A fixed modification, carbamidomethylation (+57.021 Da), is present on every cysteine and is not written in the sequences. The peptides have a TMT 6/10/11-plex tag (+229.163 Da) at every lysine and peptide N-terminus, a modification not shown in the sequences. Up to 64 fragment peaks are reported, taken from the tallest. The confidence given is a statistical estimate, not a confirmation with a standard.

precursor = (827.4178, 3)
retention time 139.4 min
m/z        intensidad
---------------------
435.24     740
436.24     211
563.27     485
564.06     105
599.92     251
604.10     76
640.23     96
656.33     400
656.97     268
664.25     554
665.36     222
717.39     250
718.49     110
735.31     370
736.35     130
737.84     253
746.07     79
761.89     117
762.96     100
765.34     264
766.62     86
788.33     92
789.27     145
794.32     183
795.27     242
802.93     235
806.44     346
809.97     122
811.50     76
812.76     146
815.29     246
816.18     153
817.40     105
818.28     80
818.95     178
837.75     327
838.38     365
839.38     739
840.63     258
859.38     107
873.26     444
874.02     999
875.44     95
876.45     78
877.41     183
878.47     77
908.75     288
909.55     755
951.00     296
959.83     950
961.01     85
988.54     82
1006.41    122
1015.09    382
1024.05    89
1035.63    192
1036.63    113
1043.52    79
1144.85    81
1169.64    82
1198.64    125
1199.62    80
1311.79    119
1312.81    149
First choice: EM[+15.9949]YGIPVYLYEAAATQPYR (0.99)
Mass error: +0.8 ppm
Explained intensity: 51%
From protein: Formimidoyltransferase-cyclodeaminase (PAPYR_10839, A0ABQ8U6W1)
Protein positions: 117-135
Neutral mass: 2479.232 Da
Peak labels: y3 at 435.24 | y3 iso1 at 436.24 | y4 at 563.27 | b9^2 at 656.33 | y5 at 664.25 | y5 iso1 at 665.36 | y6-H2O at 717.39 | y6-H2O iso1 at 718.49 | y6 at 735.31 | y6 iso1 at 736.35 | b10^2 at 737.84 | y7 at 806.44 | a5 at 811.50 | b12^2 at 838.38 | b5 at 839.38 | y8-H2O at 859.38 | b13^2 at 873.26 | y8 at 877.41 | b15^2 at 959.83 | y9 at 1006.41 | b7 at 1035.63 | b7 iso1 at 1036.63 | y10 at 1169.64 | b8 at 1198.64 | b8 iso1 at 1199.62 | b9 at 1311.79

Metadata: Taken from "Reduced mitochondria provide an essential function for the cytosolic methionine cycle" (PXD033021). Organism of origin: Paratrimastix pyriformis. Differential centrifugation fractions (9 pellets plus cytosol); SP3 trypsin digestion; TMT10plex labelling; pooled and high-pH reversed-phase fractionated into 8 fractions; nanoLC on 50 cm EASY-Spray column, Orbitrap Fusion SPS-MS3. Sample conditions: material: cells; tmt channels: differential centrifugation subcellular fractions (LOPIT). The digestion used trypsin. How were the spectra acquired? On Orbitrap Fusion, using CID. MS2 resolution: low (0.5 m/z tolerance).